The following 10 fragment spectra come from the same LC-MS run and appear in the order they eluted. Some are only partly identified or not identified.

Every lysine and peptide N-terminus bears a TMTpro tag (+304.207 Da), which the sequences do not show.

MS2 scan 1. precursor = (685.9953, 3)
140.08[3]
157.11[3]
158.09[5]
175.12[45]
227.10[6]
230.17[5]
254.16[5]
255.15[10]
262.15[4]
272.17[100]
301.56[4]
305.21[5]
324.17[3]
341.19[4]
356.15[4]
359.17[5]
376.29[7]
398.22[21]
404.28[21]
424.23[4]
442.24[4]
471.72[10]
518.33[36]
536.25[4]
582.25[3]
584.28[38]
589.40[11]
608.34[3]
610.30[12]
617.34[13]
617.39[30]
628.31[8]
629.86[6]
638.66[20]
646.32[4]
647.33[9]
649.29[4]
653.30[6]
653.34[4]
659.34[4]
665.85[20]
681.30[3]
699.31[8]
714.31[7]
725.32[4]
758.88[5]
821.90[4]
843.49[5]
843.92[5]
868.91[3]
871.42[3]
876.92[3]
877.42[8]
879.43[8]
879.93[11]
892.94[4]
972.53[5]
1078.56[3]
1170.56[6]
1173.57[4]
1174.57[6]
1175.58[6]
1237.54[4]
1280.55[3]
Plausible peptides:
* VNVPEESRNGETS[Phospho]PR isolated at M+1, uncertain, 40%
* VNVPEES[Phospho]RN[Deamidated]GETSPR, outside chance, 35%
Fragment matches (best match):
140.08[3] [unknown]
157.11[3] [y1-18]
158.09[5] [y1-17]
175.12[45] [y1]
227.10[6] [internal PE]
230.17[5] [unknown]
254.16[5] [y2-18]
255.15[10] [y2-17]
262.15[4] [unknown]
272.17[100] [y2]
301.56[4] [unknown]
305.21[5] [whole tag]
324.17[3] [unknown]
341.19[4] [y3-98]
356.15[4] [internal PEE]
359.17[5] [unknown]
376.29[7] [a1]
398.22[21] [unknown]
404.28[21] [b1]
424.23[4] [unknown]
442.24[4] [y4-98]
471.72[10] [unknown]
518.33[36] [b2]
536.25[4] [unknown]
582.25[3] [unknown]
584.28[38] [unknown]
589.40[11] [a3]
608.34[3] [b8(2+)]
610.30[12] [unknown]
617.34[13] [unknown]
617.39[30] [b3]
628.31[8] [y6-98]
629.86[6] [unknown]
638.66[20] [unknown]
646.32[4] [unknown]
647.33[9] [unknown]
649.29[4] [unknown]
653.30[6] [unknown]
653.34[4] [unknown]
659.34[4] [unknown]
665.85[20] [unknown]
681.30[3] [unknown]
699.31[8] [unknown]
714.31[7] [unknown]
725.32[4] [unknown]
758.88[5] [unknown]
821.90[4] [unknown]
843.49[5] [b5]
843.92[5] [unknown]
868.91[3] [unknown]
871.42[3] [unknown]
876.92[3] [unknown]
877.42[8] [unknown]
879.43[8] [unknown]
879.93[11] [unknown]
892.94[4] [unknown]
972.53[5] [b6]
1078.56[3] [unknown]
1170.56[6] [unknown]
1173.57[4] [unknown]
1174.57[6] [unknown]
1175.58[6] [unknown]
1237.54[4] [unknown]
1280.55[3] [unknown]

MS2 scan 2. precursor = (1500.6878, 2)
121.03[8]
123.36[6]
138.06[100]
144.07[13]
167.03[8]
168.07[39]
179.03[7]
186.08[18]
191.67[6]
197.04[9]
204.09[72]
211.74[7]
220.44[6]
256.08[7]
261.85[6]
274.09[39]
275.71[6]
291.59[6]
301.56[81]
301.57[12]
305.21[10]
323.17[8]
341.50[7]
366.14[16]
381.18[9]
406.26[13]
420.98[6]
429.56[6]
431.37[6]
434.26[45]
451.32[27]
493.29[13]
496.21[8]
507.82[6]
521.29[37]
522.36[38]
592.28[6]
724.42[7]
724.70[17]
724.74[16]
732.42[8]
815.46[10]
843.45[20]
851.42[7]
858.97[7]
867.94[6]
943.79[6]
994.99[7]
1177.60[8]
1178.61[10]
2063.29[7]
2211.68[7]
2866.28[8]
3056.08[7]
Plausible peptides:
* ESPPQPPADDGAEEPGSET[Phospho]SDAK isolated at M+1, uncertain, 55%
* ESPPQPPADDGAEEPGS[Phospho]ETSDAK isolated at M+1, outside chance, 30%
Positional isomers that this scan does not fully resolve.
Fragment matches (best match):
121.03[8] [unknown]
123.36[6] [unknown]
138.06[100] [unknown]
144.07[13] [unknown]
167.03[8] [unknown]
168.07[39] [unknown]
179.03[7] [unknown]
186.08[18] [unknown]
191.67[6] [unknown]
197.04[9] [unknown]
204.09[72] [unknown]
211.74[7] [unknown]
220.44[6] [unknown]
256.08[7] [unknown]
261.85[6] [unknown]
274.09[39] [unknown]
275.71[6] [unknown]
291.59[6] [unknown]
301.56[81] [unknown]
301.57[12] [unknown]
305.21[10] [whole tag]
323.17[8] [internal PPQ]
341.50[7] [unknown]
366.14[16] [unknown]
381.18[9] [internal PPAD]
406.26[13] [a1]
420.98[6] [unknown]
429.56[6] [unknown]
431.37[6] [unknown]
434.26[45] [b1]
451.32[27] [y1]
493.29[13] [a2]
496.21[8] [internal PPADD]
507.82[6] [unknown]
521.29[37] [b2]
522.36[38] [y2]
592.28[6] [unknown]
724.42[7] [y4]
724.70[17] [unknown]
724.74[16] [unknown]
732.42[8] [unknown]
815.46[10] [a5]
843.45[20] [b5]
851.42[7] [unknown]
858.97[7] [unknown]
867.94[6] [unknown]
943.79[6] [unknown]
994.99[7] [unknown]
1177.60[8] [y9-98]
1178.61[10] [y9-98 isotope]
2063.29[7] [unknown]
2211.68[7] [unknown]
2866.28[8] [unknown]
3056.08[7] [unknown]

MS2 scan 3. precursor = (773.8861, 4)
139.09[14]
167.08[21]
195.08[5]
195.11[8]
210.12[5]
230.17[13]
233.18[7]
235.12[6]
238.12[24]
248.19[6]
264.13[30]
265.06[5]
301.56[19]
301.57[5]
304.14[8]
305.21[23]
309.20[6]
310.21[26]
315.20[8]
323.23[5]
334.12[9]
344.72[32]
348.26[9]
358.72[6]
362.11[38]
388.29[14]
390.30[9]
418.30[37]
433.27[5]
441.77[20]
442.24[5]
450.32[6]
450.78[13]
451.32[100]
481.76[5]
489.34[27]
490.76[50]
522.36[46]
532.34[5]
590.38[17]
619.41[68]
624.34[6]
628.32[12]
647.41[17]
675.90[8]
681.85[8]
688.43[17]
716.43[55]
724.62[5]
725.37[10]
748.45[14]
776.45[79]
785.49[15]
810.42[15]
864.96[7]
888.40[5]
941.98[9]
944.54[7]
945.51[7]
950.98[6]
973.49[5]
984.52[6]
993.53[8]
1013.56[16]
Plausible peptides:
* LATGEPAS[Phospho]PHDSLGHSGLPPS[Phospho]PAK isolated at M+1, secure, 98%
Fragment matches:
139.09[14] [unknown]
167.08[21] [unknown]
195.08[5] [unknown]
195.11[8] [internal PP]
210.12[5] [unknown]
230.17[13] [unknown]
233.18[7] [unknown]
235.12[6] [internal PH]
238.12[24] [unknown]
248.19[6] [unknown]
264.13[30] [unknown]
265.06[5] [internal S[Phospho]P]
301.56[19] [unknown]
301.57[5] [unknown]
304.14[8] [unknown]
305.21[23] [whole tag]
309.20[6] [unknown]
310.21[26] [y3(2+)]
315.20[8] [unknown]
323.23[5] [unknown]
334.12[9] [unknown]
344.72[32] [y4-98(2+)]
348.26[9] [unknown]
358.72[6] [unknown]
362.11[38] [internal PPS[Phospho]]
388.29[14] [unknown]
390.30[9] [a1]
418.30[37] [b1]
433.27[5] [unknown]
441.77[20] [y6-98(2+)]
442.24[5] [y5(2+)]
450.32[6] [unknown]
450.78[13] [unknown]
451.32[100] [y1]
481.76[5] [y6-18(2+)]
489.34[27] [b2]
490.76[50] [y6(2+)]
522.36[46] [y2]
532.34[5] [unknown]
590.38[17] [b3]
619.41[68] [y3]
624.34[6] [b10-98(2+)]
628.32[12] [unknown]
647.41[17] [b4]
675.90[8] [unknown]
681.85[8] [b11-98(2+)]
688.43[17] [y4-98]
716.43[55] [unknown]
724.62[5] [unknown]
725.37[10] [b12-98(2+)]
748.45[14] [a5]
776.45[79] [b5]
785.49[15] [y5-98]
810.42[15] [b14-98(2+)]
864.96[7] [unknown]
888.40[5] [unknown]
941.98[9] [unknown]
944.54[7] [b7]
945.51[7] [unknown]
950.98[6] [b17-98(2+)]
973.49[5] [unknown]
984.52[6] [unknown]
993.53[8] [unknown]
1013.56[16] [b8-98]

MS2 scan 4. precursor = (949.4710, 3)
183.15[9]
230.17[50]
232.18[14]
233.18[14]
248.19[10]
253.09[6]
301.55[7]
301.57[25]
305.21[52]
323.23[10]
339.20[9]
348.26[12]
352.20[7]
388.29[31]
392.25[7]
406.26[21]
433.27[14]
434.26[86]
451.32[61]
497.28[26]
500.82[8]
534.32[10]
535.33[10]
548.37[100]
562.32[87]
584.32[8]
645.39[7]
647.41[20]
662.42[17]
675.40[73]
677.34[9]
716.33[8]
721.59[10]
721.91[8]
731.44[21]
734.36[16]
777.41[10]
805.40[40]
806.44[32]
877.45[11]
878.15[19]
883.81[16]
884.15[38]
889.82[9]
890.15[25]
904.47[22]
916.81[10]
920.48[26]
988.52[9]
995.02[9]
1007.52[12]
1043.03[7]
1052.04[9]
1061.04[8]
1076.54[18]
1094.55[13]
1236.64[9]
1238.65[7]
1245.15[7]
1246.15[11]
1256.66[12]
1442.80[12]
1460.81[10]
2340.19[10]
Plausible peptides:
* EQLMNSSLGSGTAS[Phospho]LRS[Phospho]NPK isolated at M+1, probable, 90%
Fragment matches:
183.15[9] [unknown]
230.17[50] [unknown]
232.18[14] [unknown]
233.18[14] [unknown]
248.19[10] [unknown]
253.09[6] [unknown]
301.55[7] [unknown]
301.57[25] [unknown]
305.21[52] [whole tag]
323.23[10] [unknown]
339.20[9] [unknown]
348.26[12] [unknown]
352.20[7] [unknown]
388.29[31] [unknown]
392.25[7] [unknown]
406.26[21] [a1]
433.27[14] [unknown]
434.26[86] [b1]
451.32[61] [y1]
497.28[26] [unknown]
500.82[8] [y6-98(2+)]
534.32[10] [a2]
535.33[10] [a2 isotope]
548.37[100] [y2]
562.32[87] [b2]
584.32[8] [y7-98(2+)]
645.39[7] [y3-17]
647.41[20] [a3]
662.42[17] [y3]
675.40[73] [b3]
677.34[9] [unknown]
716.33[8] [unknown]
721.59[10] [unknown]
721.91[8] [unknown]
731.44[21] [y4-98]
734.36[16] [unknown]
777.41[10] [unknown]
805.40[40] [unknown]
806.44[32] [b4]
877.45[11] [unknown]
878.15[19] [unknown]
883.81[16] [unknown]
884.15[38] [unknown]
889.82[9] [unknown]
890.15[25] [unknown]
904.47[22] [unknown]
916.81[10] [unknown]
920.48[26] [b5]
988.52[9] [unknown]
995.02[9] [unknown]
1007.52[12] [b6]
1043.03[7] [unknown]
1052.04[9] [unknown]
1061.04[8] [unknown]
1076.54[18] [b7-18]
1094.55[13] [b7]
1236.64[9] [unknown]
1238.65[7] [y8-98]
1245.15[7] [unknown]
1246.15[11] [unknown]
1256.66[12] [unknown]
1442.80[12] [unknown]
1460.81[10] [unknown]
2340.19[10] [unknown]

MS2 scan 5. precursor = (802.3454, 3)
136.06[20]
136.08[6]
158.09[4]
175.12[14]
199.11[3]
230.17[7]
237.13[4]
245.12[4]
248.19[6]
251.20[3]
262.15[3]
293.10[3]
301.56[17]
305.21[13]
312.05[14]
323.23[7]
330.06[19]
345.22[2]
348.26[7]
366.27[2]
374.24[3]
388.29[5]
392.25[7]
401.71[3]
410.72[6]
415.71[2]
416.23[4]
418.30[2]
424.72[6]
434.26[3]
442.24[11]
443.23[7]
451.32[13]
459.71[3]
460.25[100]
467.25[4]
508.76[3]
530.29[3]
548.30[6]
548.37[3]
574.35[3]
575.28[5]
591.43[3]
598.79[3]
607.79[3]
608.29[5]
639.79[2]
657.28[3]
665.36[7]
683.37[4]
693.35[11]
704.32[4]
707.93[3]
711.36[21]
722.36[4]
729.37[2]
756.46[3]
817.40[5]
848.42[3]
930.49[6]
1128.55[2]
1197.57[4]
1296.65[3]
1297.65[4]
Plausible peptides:
* SSS[Phospho]YHVS[Phospho]M[Oxidation]DLLEDPTSR isolated at M+1, uncertain, 60%
* SS[Phospho]SYHVS[Phospho]M[Oxidation]DLLEDPTSR isolated at M+1, outside chance, 35%
Positional isomers that this scan does not fully resolve.
Fragment matches (best match):
136.06[20] [unknown]
136.08[6] [Imm-Y]
158.09[4] [y1-17]
175.12[14] [y1]
199.11[3] [internal PT]
230.17[7] [unknown]
237.13[4] [internal HV]
245.12[4] [y2-17]
248.19[6] [unknown]
251.20[3] [unknown]
262.15[3] [y2]
293.10[3] [unknown]
301.56[17] [unknown]
305.21[13] [whole tag]
312.05[14] [unknown]
323.23[7] [unknown]
330.06[19] [unknown]
345.22[2] [unknown]
348.26[7] [unknown]
366.27[2] [unknown]
374.24[3] [unknown]
388.29[5] [unknown]
392.25[7] [b1]
401.71[3] [unknown]
410.72[6] [unknown]
415.71[2] [unknown]
416.23[4] [unknown]
418.30[2] [unknown]
424.72[6] [b5-98(2+)]
434.26[3] [unknown]
442.24[11] [y4-18]
443.23[7] [y4-17]
451.32[13] [unknown]
459.71[3] [unknown]
460.25[100] [y4]
467.25[4] [unknown]
508.76[3] [unknown]
530.29[3] [unknown]
548.30[6] [b3-98]
548.37[3] [unknown]
574.35[3] [unknown]
575.28[5] [y5]
591.43[3] [unknown]
598.79[3] [unknown]
607.79[3] [unknown]
608.29[5] [unknown]
639.79[2] [unknown]
657.28[3] [unknown]
665.36[7] [unknown]
683.37[4] [unknown]
693.35[11] [unknown]
704.32[4] [y6]
707.93[3] [unknown]
711.36[21] [b4-98]
722.36[4] [unknown]
729.37[2] [unknown]
756.46[3] [unknown]
817.40[5] [y7]
848.42[3] [b5-98]
930.49[6] [y8]
1128.55[2] [unknown]
1197.57[4] [unknown]
1296.65[3] [unknown]
1297.65[4] [unknown]

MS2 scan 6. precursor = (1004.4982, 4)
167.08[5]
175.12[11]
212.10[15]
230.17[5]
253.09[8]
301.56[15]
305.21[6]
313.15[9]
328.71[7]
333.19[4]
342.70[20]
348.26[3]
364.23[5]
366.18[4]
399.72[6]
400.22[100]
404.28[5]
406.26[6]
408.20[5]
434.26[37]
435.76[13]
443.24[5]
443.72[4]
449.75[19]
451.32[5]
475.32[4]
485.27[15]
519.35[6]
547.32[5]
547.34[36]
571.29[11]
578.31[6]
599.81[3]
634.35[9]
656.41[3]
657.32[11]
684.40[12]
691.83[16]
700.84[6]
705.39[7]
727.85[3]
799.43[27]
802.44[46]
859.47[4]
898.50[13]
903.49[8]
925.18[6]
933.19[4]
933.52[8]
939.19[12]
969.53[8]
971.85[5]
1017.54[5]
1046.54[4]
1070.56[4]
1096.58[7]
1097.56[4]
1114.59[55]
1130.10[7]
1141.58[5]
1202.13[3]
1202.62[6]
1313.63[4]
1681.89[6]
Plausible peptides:
* EIHDVAGDGDSLGSPGPTRS[Phospho]PSLGNVPNTPASTISAR isolated at M+1, favoured, 70%
* EIHDVAGDGDSLGS[Phospho]PGPTRSPSLGNVPNTPASTISAR isolated at M+1, outside chance, 15%
* EIHDVAGDGDSLGSPGPT[Phospho]RSPSLGNVPNTPASTISAR isolated at M+1, outside chance, 10%
Positional isomers that this scan does not fully resolve.
Fragment matches (best match):
167.08[5] [unknown]
175.12[11] [y1]
212.10[15] [internal PN]
230.17[5] [unknown]
253.09[8] [internal HD]
301.56[15] [unknown]
305.21[6] [whole tag]
313.15[9] [internal PNT]
328.71[7] [unknown]
333.19[4] [y3]
342.70[20] [b3(2+)]
348.26[3] [unknown]
364.23[5] [unknown]
366.18[4] [internal IHD]
399.72[6] [unknown]
400.22[100] [b4(2+)]
404.28[5] [unknown]
406.26[6] [a1]
408.20[5] [unknown]
434.26[37] [b1]
435.76[13] [unknown]
443.24[5] [y9-18(2+)]
443.72[4] [unknown]
449.75[19] [b5(2+)]
451.32[5] [unknown]
475.32[4] [unknown]
485.27[15] [b6(2+)]
519.35[6] [a2]
547.32[5] [y5]
547.34[36] [b2]
571.29[11] [b8(2+)]
578.31[6] [unknown]
599.81[3] [b9(2+)]
634.35[9] [y6]
656.41[3] [a3]
657.32[11] [b10(2+)]
684.40[12] [b3]
691.83[16] [b11-18(2+)]
700.84[6] [b11(2+)]
705.39[7] [y7]
727.85[3] [unknown]
799.43[27] [b4]
802.44[46] [y8]
859.47[4] [unknown]
898.50[13] [b5]
903.49[8] [y9]
925.18[6] [unknown]
933.19[4] [unknown]
933.52[8] [unknown]
939.19[12] [unknown]
969.53[8] [b6]
971.85[5] [unknown]
1017.54[5] [y10]
1046.54[4] [unknown]
1070.56[4] [unknown]
1096.58[7] [y11-18]
1097.56[4] [y11-17]
1114.59[55] [y11]
1130.10[7] [y23-98(2+)]
1141.58[5] [b8]
1202.13[3] [y25-98(2+)]
1202.62[6] [y25-98(2+) isotope]
1313.63[4] [b10]
1681.89[6] [y17]

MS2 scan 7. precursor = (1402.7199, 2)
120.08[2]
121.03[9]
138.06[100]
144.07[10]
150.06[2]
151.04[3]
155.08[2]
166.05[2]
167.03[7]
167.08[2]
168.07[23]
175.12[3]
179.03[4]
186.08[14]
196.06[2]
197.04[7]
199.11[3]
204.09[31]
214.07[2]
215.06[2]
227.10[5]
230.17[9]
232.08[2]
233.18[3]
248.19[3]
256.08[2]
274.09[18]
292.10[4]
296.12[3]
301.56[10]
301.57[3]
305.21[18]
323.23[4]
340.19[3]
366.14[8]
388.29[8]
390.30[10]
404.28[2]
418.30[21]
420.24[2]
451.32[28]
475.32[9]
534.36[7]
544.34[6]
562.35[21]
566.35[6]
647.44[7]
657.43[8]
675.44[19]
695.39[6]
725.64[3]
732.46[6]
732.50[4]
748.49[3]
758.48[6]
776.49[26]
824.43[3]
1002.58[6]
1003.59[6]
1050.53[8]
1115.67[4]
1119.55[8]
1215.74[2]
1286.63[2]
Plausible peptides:
* LGSLTPEIVSTPSS[Phospho]PEEEDK isolated at M+1, uncertain, 50%
* LGSLTPEIVST[Phospho]PSSPEEEDK isolated at M+1, outside chance, 25%
* LGSLTPEIVS[Phospho]TPSSPEEEDK isolated at M+1, outside chance, 10%
* LGSLTPEIVSTPS[Phospho]SPEEEDK isolated at M+1, outside chance, 10%
Positional isomers that this scan does not fully resolve.
Fragment matches (best match):
120.08[2] [unknown]
121.03[9] [unknown]
138.06[100] [unknown]
144.07[10] [unknown]
150.06[2] [unknown]
151.04[3] [unknown]
155.08[2] [unknown]
166.05[2] [unknown]
167.03[7] [unknown]
167.08[2] [unknown]
168.07[23] [unknown]
175.12[3] [unknown]
179.03[4] [unknown]
186.08[14] [unknown]
196.06[2] [unknown]
197.04[7] [unknown]
199.11[3] [unknown]
204.09[31] [unknown]
214.07[2] [unknown]
215.06[2] [unknown]
227.10[5] [unknown]
230.17[9] [unknown]
232.08[2] [unknown]
233.18[3] [unknown]
248.19[3] [unknown]
256.08[2] [unknown]
274.09[18] [unknown]
292.10[4] [unknown]
296.12[3] [unknown]
301.56[10] [unknown]
301.57[3] [unknown]
305.21[18] [whole tag]
323.23[4] [unknown]
340.19[3] [internal PEI]
366.14[8] [unknown]
388.29[8] [unknown]
390.30[10] [a1]
404.28[2] [unknown]
418.30[21] [b1]
420.24[2] [unknown]
451.32[28] [y1]
475.32[9] [b2]
534.36[7] [a3]
544.34[6] [b3-18]
562.35[21] [b3]
566.35[6] [y2]
647.44[7] [a4]
657.43[8] [b4-18]
675.44[19] [b4]
695.39[6] [y3]
725.64[3] [unknown]
732.46[6] [unknown]
732.50[4] [unknown]
748.49[3] [a5]
758.48[6] [b5-18]
776.49[26] [b5]
824.43[3] [y4]
1002.58[6] [b7]
1003.59[6] [b7 isotope]
1050.53[8] [y6]
1115.67[4] [b8]
1119.55[8] [y7-98]
1215.74[2] [unknown]
1286.63[2] [unknown]

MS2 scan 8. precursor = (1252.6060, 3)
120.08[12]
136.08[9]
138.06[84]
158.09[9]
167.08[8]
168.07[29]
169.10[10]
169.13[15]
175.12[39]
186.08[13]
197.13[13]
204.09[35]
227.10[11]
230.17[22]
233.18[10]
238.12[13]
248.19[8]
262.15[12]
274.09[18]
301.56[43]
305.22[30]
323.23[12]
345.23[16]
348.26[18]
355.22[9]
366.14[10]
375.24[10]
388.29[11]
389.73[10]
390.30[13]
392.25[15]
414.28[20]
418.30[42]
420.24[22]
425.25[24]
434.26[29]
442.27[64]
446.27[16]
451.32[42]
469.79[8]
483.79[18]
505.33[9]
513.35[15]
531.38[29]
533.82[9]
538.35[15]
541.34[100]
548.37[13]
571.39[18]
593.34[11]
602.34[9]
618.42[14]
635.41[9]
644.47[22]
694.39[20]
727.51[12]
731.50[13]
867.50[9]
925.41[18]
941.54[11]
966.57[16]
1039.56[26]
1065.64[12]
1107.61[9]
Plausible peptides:
* HVPASAVVSSAM[Oxidation]NSAPVLGTS[Phospho]PSS[Phospho]PTFTFALSR isolated at M+2, outside chance, 10%
* HVPASAVVSS[Phospho]AM[Oxidation]NSAPVLGTSPSS[Phospho]PTFTFALSR isolated at M+2, outside chance, 10%
* HVPASAVVS[Phospho]SAM[Oxidation]NSAPVLGTSPSS[Phospho]PTFTFALSR isolated at M+2, outside chance, 10%
* HVPASAVVSSAM[Oxidation]NS[Phospho]APVLGTSPSS[Phospho]PTFTFALSR isolated at M+2, outside chance, 5%
Positional isomers that this scan does not fully resolve.
Fragment matches (best match):
120.08[12] [Imm-F]
136.08[9] [unknown]
138.06[84] [unknown]
158.09[9] [y1-17]
167.08[8] [unknown]
168.07[29] [unknown]
169.10[10] [unknown]
169.13[15] [unknown]
175.12[39] [y1]
186.08[13] [unknown]
197.13[13] [unknown]
204.09[35] [unknown]
227.10[11] [unknown]
230.17[22] [unknown]
233.18[10] [unknown]
238.12[13] [unknown]
248.19[8] [unknown]
262.15[12] [y2]
274.09[18] [unknown]
301.56[43] [unknown]
305.22[30] [whole tag]
323.23[12] [unknown]
345.23[16] [unknown]
348.26[18] [unknown]
355.22[9] [b4(2+)]
366.14[10] [unknown]
375.24[10] [y3]
388.29[11] [unknown]
389.73[10] [b5-18(2+)]
390.30[13] [unknown]
392.25[15] [unknown]
414.28[20] [a1]
418.30[42] [unknown]
420.24[22] [unknown]
425.25[24] [b6-18(2+)]
434.26[29] [b6(2+)]
442.27[64] [b1]
446.27[16] [y4]
451.32[42] [unknown]
469.79[8] [unknown]
483.79[18] [b7(2+)]
505.33[9] [unknown]
513.35[15] [a2]
531.38[29] [unknown]
533.82[9] [unknown]
538.35[15] [unknown]
541.34[100] [b2]
548.37[13] [unknown]
571.39[18] [unknown]
593.34[11] [y5]
602.34[9] [unknown]
618.42[14] [unknown]
635.41[9] [unknown]
644.47[22] [unknown]
694.39[20] [y6]
727.51[12] [unknown]
731.50[13] [unknown]
867.50[9] [b6]
925.41[18] [unknown]
941.54[11] [unknown]
966.57[16] [b7]
1039.56[26] [y9]
1065.64[12] [b8]
1107.61[9] [unknown]

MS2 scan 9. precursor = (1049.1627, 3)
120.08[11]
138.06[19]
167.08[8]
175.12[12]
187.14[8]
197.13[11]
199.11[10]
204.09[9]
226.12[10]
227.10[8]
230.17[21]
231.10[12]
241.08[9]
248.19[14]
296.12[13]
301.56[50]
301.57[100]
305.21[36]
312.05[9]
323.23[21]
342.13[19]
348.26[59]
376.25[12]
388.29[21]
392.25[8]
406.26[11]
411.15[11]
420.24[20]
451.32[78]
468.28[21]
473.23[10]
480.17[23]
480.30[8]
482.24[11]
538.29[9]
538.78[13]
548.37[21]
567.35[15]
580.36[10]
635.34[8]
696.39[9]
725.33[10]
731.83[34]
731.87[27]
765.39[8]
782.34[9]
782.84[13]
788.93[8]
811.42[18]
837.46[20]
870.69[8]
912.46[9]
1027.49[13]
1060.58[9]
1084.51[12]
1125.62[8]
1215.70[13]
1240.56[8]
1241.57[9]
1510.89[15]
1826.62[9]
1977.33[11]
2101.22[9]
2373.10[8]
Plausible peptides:
* YVEDTDGSS[Phospho]PEDLMAVLTGAEEK isolated at M+1, uncertain, 60%
* YVEDTDGSSPEDLMAVLT[Phospho]GAEEK isolated at M+1, outside chance, 20%
* YVEDTDGS[Phospho]SPEDLMAVLTGAEEK isolated at M+1, outside chance, 15%
Positional isomers that this scan does not fully resolve.
Fragment matches (best match):
120.08[11] [unknown]
138.06[19] [unknown]
167.08[8] [unknown]
175.12[12] [unknown]
187.14[8] [unknown]
197.13[11] [unknown]
199.11[10] [unknown]
204.09[9] [unknown]
226.12[10] [unknown]
227.10[8] [unknown]
230.17[21] [unknown]
231.10[12] [unknown]
241.08[9] [unknown]
248.19[14] [unknown]
296.12[13] [unknown]
301.56[50] [unknown]
301.57[100] [unknown]
305.21[36] [whole tag]
312.05[9] [unknown]
323.23[21] [unknown]
342.13[19] [unknown]
348.26[59] [unknown]
376.25[12] [unknown]
388.29[21] [unknown]
392.25[8] [unknown]
406.26[11] [unknown]
411.15[11] [unknown]
420.24[20] [unknown]
451.32[78] [y1]
468.28[21] [b1]
473.23[10] [unknown]
480.17[23] [unknown]
480.30[8] [unknown]
482.24[11] [unknown]
538.29[9] [unknown]
538.78[13] [unknown]
548.37[21] [unknown]
567.35[15] [b2]
580.36[10] [y2]
635.34[8] [unknown]
696.39[9] [b3]
725.33[10] [unknown]
731.83[34] [unknown]
731.87[27] [unknown]
765.39[8] [unknown]
782.34[9] [unknown]
782.84[13] [unknown]
788.93[8] [unknown]
811.42[18] [b4]
837.46[20] [y5]
870.69[8] [unknown]
912.46[9] [b5]
1027.49[13] [b6]
1060.58[9] [unknown]
1084.51[12] [b7]
1125.62[8] [unknown]
1215.70[13] [unknown]
1240.56[8] [b9-98]
1241.57[9] [b9-98 isotope]
1510.89[15] [unknown]
1826.62[9] [unknown]
1977.33[11] [unknown]
2101.22[9] [unknown]
2373.10[8] [unknown]

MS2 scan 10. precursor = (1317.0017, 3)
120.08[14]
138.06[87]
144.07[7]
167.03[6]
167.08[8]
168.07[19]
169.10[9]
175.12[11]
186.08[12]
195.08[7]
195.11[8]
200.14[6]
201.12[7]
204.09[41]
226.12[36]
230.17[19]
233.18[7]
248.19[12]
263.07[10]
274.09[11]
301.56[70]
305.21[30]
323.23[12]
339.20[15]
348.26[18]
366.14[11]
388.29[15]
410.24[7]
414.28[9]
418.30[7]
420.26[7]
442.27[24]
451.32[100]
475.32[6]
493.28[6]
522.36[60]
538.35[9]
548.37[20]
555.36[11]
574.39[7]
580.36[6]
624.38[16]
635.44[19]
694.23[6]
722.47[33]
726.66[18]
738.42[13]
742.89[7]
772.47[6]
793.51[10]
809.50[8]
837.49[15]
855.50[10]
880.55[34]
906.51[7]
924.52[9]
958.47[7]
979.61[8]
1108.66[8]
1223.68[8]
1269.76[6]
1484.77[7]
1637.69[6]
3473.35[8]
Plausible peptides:
* HLSNVS[Phospho]STGSIDM[Oxidation]VDSPQLATLADEVSASLAK isolated at M+1, outside chance, 30%
* HLSNVSS[Phospho]TGSIDM[Oxidation]VDSPQLATLADEVSASLAK isolated at M+1, outside chance, 20%
* HLSNVSSTGS[Phospho]IDM[Oxidation]VDSPQLATLADEVSASLAK isolated at M+1, outside chance, 15%
* HLSNVSST[Phospho]GSIDM[Oxidation]VDSPQLATLADEVSASLAK isolated at M+1, outside chance, 10%
Positional isomers that this scan does not fully resolve.
Fragment matches (best match):
120.08[14] [unknown]
138.06[87] [unknown]
144.07[7] [unknown]
167.03[6] [unknown]
167.08[8] [unknown]
168.07[19] [unknown]
169.10[9] [unknown]
175.12[11] [unknown]
186.08[12] [unknown]
195.08[7] [unknown]
195.11[8] [unknown]
200.14[6] [unknown]
201.12[7] [unknown]
204.09[41] [unknown]
226.12[36] [unknown]
230.17[19] [unknown]
233.18[7] [unknown]
248.19[12] [unknown]
263.07[10] [unknown]
274.09[11] [unknown]
301.56[70] [unknown]
305.21[30] [whole tag]
323.23[12] [unknown]
339.20[15] [internal PQL]
348.26[18] [unknown]
366.14[11] [unknown]
388.29[15] [unknown]
410.24[7] [internal PQLA]
414.28[9] [a1]
418.30[7] [unknown]
420.26[7] [unknown]
442.27[24] [b1]
451.32[100] [y1]
475.32[6] [unknown]
493.28[6] [unknown]
522.36[60] [y2]
538.35[9] [unknown]
548.37[20] [unknown]
555.36[11] [b2]
574.39[7] [unknown]
580.36[6] [unknown]
624.38[16] [b3-18]
635.44[19] [y3]
694.23[6] [unknown]
722.47[33] [y4]
726.66[18] [unknown]
738.42[13] [b4-18]
742.89[7] [b12-98(2+)]
772.47[6] [unknown]
793.51[10] [y5]
809.50[8] [unknown]
837.49[15] [b5-18]
855.50[10] [b5]
880.55[34] [y6]
906.51[7] [unknown]
924.52[9] [b6-98]
958.47[7] [unknown]
979.61[8] [y7]
1108.66[8] [y8]
1223.68[8] [y9]
1269.76[6] [unknown]
1484.77[7] [b12-98]
1637.69[6] [unknown]
3473.35[8] [unknown]

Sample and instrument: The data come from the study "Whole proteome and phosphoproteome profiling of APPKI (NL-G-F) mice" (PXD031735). Origin (species): Mus musculus. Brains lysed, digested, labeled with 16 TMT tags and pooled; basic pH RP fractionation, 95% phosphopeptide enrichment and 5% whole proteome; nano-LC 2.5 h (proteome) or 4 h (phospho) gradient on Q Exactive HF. Conditions of this sample: material: brain. The proteins were cleaved with trypsin. Which instrument and fragmentation? Q Exactive HF and HCD.